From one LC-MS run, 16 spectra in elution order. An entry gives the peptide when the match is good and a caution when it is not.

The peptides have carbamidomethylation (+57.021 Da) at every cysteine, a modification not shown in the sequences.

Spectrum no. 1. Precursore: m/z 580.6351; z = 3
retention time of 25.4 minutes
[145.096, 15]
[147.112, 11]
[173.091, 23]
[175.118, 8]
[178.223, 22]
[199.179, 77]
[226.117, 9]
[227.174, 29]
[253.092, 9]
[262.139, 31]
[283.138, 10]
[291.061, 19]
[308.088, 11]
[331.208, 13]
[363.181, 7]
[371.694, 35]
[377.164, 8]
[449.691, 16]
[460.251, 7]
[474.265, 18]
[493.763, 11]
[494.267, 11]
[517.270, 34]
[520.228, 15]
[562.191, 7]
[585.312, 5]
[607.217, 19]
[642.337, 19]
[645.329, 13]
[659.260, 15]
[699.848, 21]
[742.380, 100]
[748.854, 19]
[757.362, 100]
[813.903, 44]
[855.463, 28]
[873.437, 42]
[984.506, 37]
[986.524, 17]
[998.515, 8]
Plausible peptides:
1. ILDDNGKELPQGEVGR (confident)
Formula: C73H122N22O27
Bonds covered: 13 of 15
Order not shown by the fragments: G6-K7, V14-G15
Fragment assignments: y1 (175.118), a2 (199.179), PQ internal (226.117), b2 (227.174), PQG internal (283.138), y3 (331.208), y7-NH3 2+ (363.181), y7 2+ (371.694), y4 (460.251), y5 (517.270), y11 2+ (585.312), y12 2+ (642.337), y6 (645.329), y13 2+ (699.848), y7 (742.380), y14-NH3 2+ (748.854), y14 2+ (757.362), y15 2+ (813.903), y8 (855.463), y9 (984.506), b9 (998.515)

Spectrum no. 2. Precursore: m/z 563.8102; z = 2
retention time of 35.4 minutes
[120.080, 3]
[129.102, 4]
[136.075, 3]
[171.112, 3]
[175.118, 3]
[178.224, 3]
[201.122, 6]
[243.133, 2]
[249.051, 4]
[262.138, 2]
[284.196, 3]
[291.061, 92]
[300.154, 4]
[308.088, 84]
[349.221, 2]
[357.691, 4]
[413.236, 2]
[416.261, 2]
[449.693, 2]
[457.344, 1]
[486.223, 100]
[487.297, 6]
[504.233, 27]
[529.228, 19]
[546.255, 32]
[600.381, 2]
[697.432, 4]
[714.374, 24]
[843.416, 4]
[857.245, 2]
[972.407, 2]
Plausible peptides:
1. LGIEPAEELR (fairly confident)
Formula: C49H83N13O17
Bonds covered: 4 of 9
Order not shown by the fragments: L1-G2, P5-L9
Fragment assignments: b2 (171.112), y1 (175.118), b3 (284.196), y6 2+ (357.691), b4 (413.236), y6 (714.374), y7 (843.416)

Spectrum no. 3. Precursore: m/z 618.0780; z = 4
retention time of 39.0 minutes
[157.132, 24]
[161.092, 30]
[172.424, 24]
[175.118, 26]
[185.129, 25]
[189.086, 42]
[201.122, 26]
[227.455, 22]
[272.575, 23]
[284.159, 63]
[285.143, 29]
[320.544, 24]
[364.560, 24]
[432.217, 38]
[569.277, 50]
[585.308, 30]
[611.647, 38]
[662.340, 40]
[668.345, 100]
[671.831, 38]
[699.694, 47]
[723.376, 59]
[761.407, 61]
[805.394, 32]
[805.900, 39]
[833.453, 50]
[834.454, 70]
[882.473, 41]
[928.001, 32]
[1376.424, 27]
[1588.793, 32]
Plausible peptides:
1. TSLALGRPFSAGAADTATIVHGAER (fairly confident)
Formula: C106H173N33O35
Bonds covered: 9 of 24
Order not shown by the fragments: T1-S2, L5-A14, D15-A17, T18-I19, G22-E24
Fragment assignments: LA-CO internal (157.132), a2 (161.092), y1 (175.118), LA internal (185.129), b2 (189.086), SL internal (201.122), b3-H2O (284.159), y5 2+ (285.143), y4 (432.217), y5 (569.277), y11 2+ (585.308), y6 (668.345), y21 3+ (699.694), y22 3+ (723.376), y8 (882.473)

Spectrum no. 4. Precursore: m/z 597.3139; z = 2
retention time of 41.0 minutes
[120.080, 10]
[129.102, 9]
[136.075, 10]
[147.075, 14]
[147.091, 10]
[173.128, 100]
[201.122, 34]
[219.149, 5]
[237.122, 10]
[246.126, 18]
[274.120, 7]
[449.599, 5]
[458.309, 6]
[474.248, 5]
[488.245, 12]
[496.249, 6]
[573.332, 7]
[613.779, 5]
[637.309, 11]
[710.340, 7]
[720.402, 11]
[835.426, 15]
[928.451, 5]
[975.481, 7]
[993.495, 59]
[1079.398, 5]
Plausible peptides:
1. TVGTDFDAIVR (confident)
Formula: C52H84N14O18
Bonds covered: 5 of 10
Order not shown by the fragments: T1-V2, G3-T4, A8-R11
Fragment assignments: imm(F) (120.080), a2 (173.128), b2 (201.122), y4 (458.309), y9-H2O 2+ (488.245), y5 (573.332), y6 (720.402), y7 (835.426), y9-H2O (975.481), y9 (993.495)

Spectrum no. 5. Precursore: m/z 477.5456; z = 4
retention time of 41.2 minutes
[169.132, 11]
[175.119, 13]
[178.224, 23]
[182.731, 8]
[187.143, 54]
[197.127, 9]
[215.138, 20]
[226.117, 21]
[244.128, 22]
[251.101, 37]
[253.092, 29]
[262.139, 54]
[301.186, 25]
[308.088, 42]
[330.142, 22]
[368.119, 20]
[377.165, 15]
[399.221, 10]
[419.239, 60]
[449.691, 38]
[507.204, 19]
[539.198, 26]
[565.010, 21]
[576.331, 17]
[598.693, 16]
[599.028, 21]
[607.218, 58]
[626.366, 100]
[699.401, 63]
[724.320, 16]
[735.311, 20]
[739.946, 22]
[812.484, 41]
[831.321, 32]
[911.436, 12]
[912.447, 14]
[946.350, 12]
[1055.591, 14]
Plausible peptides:
1. ITTIKVPVDKIGEVIGPK (fairly confident)
Formula: C88H155N21O25
Bonds covered: 7 of 17
Order not shown by the fragments: T3-I4, K5-V6, P7-K10, G12-I15, G16-K18
Fragment assignments: a2 (187.143), b2-H2O (197.127), b2 (215.138), y3 (301.186), IGEV internal (399.221), y16 3+ (565.010), y17 3+ (598.693), y17 3+ iso1 (599.028), y12 2+ (626.366), y7 (699.401), y14 2+ (739.946), y8 (812.484)

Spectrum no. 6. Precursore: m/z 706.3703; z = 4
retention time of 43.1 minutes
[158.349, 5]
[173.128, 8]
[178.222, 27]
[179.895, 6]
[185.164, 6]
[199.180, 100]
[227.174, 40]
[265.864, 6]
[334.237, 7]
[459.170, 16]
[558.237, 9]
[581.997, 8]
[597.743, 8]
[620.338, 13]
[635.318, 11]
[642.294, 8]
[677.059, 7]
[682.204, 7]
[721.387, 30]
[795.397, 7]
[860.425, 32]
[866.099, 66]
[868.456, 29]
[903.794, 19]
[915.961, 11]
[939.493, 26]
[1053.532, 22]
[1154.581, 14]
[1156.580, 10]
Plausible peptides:
1. IIVDDEVKAEKVSNQTNAFTSCLLK (fairly confident)
Formula: C122H204N32O42S
Bonds covered: 8 of 24
Order not shown by the fragments: V3-Q15, S21-K25
Fragment assignments: a2 (199.180), b2 (227.174), VDDE internal (459.170), y5 (620.338), y6 (721.387), y23 3+ (866.099), y7 (868.456), y24 3+ (903.794), y8 (939.493), y9 (1053.532), y10 (1154.581)

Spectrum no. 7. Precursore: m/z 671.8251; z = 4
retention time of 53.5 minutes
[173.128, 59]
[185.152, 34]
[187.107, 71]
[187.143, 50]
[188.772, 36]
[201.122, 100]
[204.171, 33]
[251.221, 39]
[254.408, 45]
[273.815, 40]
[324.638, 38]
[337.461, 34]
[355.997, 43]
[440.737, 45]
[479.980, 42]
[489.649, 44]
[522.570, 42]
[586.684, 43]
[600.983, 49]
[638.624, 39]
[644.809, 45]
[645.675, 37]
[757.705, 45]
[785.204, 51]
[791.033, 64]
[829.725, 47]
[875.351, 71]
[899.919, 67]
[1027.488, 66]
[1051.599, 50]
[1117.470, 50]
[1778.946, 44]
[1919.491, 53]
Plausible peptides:
1. VTIDAMMGHLEKLQEIADNNDGNR (tentative)
Fragment assignments: a2 (173.128), b2 (201.122), y21 3+ (791.033), y8 (875.351), y18 2+ (1027.488), y10 (1117.470)

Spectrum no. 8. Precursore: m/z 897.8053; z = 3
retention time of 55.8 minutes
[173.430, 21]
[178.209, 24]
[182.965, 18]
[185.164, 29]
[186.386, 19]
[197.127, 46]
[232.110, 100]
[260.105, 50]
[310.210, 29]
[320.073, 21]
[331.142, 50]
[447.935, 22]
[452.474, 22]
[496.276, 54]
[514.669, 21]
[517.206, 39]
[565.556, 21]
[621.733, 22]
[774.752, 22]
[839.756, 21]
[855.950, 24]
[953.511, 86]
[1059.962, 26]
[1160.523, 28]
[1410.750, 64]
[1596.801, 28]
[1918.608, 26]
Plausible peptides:
1. CVAGEIGVPVIADPTISTHIESLANK (tentative)
Fragment assignments: VP internal (197.127), a2 (232.110), b2 (260.105), PVI internal (310.210), b3 (331.142), PVIAD internal (496.276), b5 (517.206), y18 2+ (953.511), y13 (1410.750), y15 (1596.801)

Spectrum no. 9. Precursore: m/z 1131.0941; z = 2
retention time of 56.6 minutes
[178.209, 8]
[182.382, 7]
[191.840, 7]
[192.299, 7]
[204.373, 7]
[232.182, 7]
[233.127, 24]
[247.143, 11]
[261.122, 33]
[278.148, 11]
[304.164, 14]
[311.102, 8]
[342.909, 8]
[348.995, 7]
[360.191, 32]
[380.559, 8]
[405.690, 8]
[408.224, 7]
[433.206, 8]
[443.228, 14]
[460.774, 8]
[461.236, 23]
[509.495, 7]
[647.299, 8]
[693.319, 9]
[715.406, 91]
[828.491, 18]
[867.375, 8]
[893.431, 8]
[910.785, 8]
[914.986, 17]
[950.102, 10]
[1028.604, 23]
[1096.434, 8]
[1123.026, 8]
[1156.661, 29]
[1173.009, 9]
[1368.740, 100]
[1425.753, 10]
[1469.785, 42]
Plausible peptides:
1. VFGEPYVTPDGATVIPVSTVGR (fairly confident)
Formula: C103H161N25O32
Bonds covered: 10 of 21
Order not shown by the fragments: V1-F2, P5-Y6, P9-D10, G11-A12, T13-V14, P16-R22
Fragment assignments: PY-CO internal (233.127), b2 (247.143), PY internal (261.122), b3 (304.164), PYV internal (360.191), b4 (433.206), PYVT internal (461.236), b6 (693.319), y7 (715.406), y8 (828.491), b8 (893.431), y18 2+ (914.986), y10 (1028.604), y12 (1156.661), y14 (1368.740), y15 (1469.785)

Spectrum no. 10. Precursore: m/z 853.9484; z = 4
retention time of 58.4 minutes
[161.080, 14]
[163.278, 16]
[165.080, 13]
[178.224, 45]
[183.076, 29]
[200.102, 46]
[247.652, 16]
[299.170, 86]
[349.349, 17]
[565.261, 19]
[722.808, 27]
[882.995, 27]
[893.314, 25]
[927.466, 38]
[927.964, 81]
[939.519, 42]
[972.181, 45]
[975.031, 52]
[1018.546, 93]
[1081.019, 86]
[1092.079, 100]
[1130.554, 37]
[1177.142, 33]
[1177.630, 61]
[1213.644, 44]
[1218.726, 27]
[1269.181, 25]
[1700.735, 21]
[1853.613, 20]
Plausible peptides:
1. AQVNSPTYQAGLFSADTCAIVHPAKLALELAR (fairly confident)
Formula: C151H242N42O46S
Bonds covered: 8 of 31
Order not shown by the fragments: A1-Q2, N4-A10, G11-L12, D16-V21, H22-R32
Fragment assignments: b2-NH3 (183.076), b2 (200.102), b3 (299.170), y17 2+ (939.519), y18 2+ (975.031), y19 2+ (1018.546), y20 2+ (1092.079), y22 2+ (1177.142), y11 (1218.726)

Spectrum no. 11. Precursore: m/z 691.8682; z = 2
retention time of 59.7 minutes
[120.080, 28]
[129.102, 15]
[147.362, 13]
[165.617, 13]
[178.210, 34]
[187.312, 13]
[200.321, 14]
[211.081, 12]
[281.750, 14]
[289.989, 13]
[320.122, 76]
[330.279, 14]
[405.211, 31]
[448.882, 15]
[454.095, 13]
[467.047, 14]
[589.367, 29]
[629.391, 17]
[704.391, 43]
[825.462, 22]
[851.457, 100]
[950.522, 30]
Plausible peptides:
1. FGDLVFDTVITR (fairly confident)
Formula: C64H99N15O19
Bonds covered: 5 of 11
Order not shown by the fragments: F1-D3, T8-R12
Fragment assignments: imm(F) (120.080), b3 (320.122), y5 (589.367), y6 (704.391), y7 (851.457), y8 (950.522)

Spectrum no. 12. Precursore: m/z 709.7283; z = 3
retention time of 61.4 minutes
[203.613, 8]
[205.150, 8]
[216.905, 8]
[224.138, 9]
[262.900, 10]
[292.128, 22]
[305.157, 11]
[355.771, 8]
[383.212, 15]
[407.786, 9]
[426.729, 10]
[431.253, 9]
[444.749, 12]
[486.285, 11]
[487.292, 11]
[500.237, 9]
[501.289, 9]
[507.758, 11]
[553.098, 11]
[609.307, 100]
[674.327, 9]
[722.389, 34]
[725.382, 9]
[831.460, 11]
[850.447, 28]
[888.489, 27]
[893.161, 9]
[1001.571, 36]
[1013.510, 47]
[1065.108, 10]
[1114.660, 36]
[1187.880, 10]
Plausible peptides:
1. YRDLGILGLLYQLPEHAR (fairly confident)
Formula: C98H155N27O26
Bonds covered: 8 of 17
Order not shown by the fragments: Y1-L7, P14-E15, H16-R18
Fragment assignments: YQ internal (292.128), y5 2+ (305.157), y3 (383.212), b8 2+ (444.749), b9 2+ (501.289), y5 (609.307), y6 (722.389), b7 (831.460), y7 (850.447), b8 (888.489), b9 (1001.571), y8 (1013.510), b10 (1114.660)

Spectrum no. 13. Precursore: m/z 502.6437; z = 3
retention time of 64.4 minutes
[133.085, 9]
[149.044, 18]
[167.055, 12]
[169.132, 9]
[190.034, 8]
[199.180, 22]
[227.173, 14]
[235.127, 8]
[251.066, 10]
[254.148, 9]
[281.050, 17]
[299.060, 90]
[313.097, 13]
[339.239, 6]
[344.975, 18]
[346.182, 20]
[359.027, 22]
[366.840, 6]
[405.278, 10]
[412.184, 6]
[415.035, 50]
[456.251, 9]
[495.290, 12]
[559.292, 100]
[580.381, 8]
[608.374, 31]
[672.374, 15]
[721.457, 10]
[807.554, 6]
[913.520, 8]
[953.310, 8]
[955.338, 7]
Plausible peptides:
1. LLPVGIGALIGGVGNR (fairly confident)
Formula: C68H120N20O18
Bonds covered: 6 of 15
Order not shown by the fragments: P3-I6, G7-A8, G11-V13, G14-R16
Fragment assignments: a2 (199.180), b2 (227.173), PVG internal (254.148), y3 (346.182), PVGIGA internal (495.290), y6 (559.292), y7 (672.374), b8 (721.457), y10 (913.520)

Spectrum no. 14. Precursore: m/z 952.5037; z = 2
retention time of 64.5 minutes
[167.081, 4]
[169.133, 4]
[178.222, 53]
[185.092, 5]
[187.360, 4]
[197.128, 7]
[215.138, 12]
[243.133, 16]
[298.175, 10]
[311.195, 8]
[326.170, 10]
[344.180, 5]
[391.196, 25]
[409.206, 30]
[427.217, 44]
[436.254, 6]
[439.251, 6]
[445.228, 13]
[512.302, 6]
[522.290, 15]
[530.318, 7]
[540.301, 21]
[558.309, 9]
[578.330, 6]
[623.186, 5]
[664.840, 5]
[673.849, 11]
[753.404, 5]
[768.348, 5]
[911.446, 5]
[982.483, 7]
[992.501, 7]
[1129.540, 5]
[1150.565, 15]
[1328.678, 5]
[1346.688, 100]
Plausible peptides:
1. ELTTIPVGTAEDVAAAFAK (fairly confident)
Formula: C85H138N20O29
Bonds covered: 8 of 18
Order not shown by the fragments: E1-L2, P6-V7, G8-T9, A10-V13, A16-K19
Fragment assignments: PV-CO internal (169.133), PV internal (197.128), a2 (215.138), b2 (243.133), b3-H2O (326.170), b3 (344.180), b4-H2O (427.217), y4 (436.254), b4 (445.228), a5 (530.318), b5-H2O (540.301), b5 (558.309), y6 (578.330), y14-H2O 2+ (664.840), y14 2+ (673.849), y10 (992.501), y12 (1150.565), y14-H2O (1328.678), y14 (1346.688)

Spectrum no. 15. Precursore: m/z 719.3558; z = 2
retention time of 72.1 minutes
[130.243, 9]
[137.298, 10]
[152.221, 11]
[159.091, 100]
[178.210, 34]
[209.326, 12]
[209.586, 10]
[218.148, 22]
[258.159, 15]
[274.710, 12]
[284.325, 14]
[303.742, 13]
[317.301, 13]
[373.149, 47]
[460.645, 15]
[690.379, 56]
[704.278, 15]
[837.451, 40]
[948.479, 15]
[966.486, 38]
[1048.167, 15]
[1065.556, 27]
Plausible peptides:
1. DAWVEFPIFDAK (fairly confident)
Formula: C70H96N14O19
Bonds covered: 5 of 11
Order not shown by the fragments: D1-W3, P7-D10, A11-K12
Fragment assignments: imm(W) (159.091), y2 (218.148), b3 (373.149), y6 (690.379), y7 (837.451), y8-H2O (948.479), y8 (966.486), y9 (1065.556)

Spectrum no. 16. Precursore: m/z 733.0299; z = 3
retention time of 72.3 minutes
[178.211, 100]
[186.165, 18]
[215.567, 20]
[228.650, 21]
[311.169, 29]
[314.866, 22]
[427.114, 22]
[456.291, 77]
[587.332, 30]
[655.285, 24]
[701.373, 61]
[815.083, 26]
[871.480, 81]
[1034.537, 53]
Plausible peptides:
1. AASVIMEFADQYGLNMPIAR (fairly confident)
Formula: C97H153N25O29S2
Bonds covered: 5 of 19
Order not shown by the fragments: A1-Q11, G13-L14, P17-R20
Fragment assignments: y4 2+ (228.650), b4-H2O (311.169), y4 (456.291), y5 (587.332), y6 (701.373), y8 (871.480), y9 (1034.537)

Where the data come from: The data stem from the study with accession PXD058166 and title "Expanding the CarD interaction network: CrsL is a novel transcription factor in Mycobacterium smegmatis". Taxonomy: Mycolicibacterium smegmatis. Sample details: material: cells; genotype: CarD-FLAG; treatment: anhydrotetracycline induction; dose: 1 ng/mL anhydrotetracycline; time: stationary phase (24 h); medium: Middlebrook 7H9 with 0.2% glycerol and 0.05% Tween 80; extract: anti-FLAG immunoprecipitation eluate. Peptides were generated by digestion with trypsin. Instrument: Orbitrap Fusion Lumos; fragmentation: HCD.